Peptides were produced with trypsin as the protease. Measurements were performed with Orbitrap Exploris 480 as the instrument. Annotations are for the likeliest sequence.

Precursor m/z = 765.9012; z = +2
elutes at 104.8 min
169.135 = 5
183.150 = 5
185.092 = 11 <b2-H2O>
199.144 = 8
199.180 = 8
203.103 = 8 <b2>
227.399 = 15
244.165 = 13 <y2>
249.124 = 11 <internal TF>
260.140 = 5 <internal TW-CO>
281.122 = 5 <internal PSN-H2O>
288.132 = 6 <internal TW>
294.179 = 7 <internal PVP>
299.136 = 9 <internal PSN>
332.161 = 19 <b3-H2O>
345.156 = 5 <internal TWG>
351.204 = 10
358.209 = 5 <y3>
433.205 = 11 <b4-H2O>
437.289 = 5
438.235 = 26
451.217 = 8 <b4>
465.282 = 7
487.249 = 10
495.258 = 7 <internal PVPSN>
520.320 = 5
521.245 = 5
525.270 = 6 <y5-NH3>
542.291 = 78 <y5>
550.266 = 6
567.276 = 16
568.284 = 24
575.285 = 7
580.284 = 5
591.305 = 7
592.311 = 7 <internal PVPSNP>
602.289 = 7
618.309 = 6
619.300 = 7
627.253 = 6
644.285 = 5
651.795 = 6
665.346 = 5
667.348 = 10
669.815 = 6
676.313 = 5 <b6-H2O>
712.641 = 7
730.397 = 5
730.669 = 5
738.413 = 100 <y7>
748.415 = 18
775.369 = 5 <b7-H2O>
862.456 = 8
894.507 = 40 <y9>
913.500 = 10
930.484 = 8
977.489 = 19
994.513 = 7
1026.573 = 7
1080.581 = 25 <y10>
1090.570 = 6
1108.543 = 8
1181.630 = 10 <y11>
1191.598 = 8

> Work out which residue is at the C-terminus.
That is lysine (K).

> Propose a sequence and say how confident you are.
TTFTWGVPVPSNPK
Estimated confidence: near certain, 99%